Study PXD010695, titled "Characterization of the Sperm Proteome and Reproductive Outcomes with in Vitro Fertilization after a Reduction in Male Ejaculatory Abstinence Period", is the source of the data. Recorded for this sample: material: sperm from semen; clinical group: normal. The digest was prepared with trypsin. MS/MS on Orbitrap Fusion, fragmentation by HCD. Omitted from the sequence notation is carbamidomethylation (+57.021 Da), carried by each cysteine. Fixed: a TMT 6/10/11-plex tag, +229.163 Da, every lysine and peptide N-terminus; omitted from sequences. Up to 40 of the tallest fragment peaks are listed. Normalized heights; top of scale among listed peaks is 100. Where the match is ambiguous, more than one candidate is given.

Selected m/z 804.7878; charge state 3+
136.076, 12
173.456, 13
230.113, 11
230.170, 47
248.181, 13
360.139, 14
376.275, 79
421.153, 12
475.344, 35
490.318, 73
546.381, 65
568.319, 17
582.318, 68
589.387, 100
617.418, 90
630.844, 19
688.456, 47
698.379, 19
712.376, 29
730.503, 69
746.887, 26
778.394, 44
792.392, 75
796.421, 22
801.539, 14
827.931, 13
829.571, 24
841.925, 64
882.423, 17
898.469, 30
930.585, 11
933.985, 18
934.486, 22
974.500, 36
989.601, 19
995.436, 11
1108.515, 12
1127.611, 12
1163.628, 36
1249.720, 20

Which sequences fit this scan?
CKWTEPYCVIAAVK (confidence 0.99)

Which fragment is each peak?
136.076 -> Imm-Y | 230.170 -> tag ion | 376.275 -> y1 | 421.153 -> int PYC | 475.344 -> y2 | 546.381 -> y3 | 568.319 -> y8-NH3++ | 582.318 -> b5++ | 617.418 -> y4 | 630.844 -> b6++ | 712.376 -> b7++ | 730.503 -> y5 | 792.392 -> b8++ | 829.571 -> y6 | 841.925 -> b9++ | 898.469 -> b10++ | 933.985 -> b11++ | 934.486 -> b11++ isotope | 989.601 -> y7 | 1163.628 -> b5 | 1249.720 -> y9

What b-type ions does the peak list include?
b5, b6, b7, b8, b9, b10 and b11.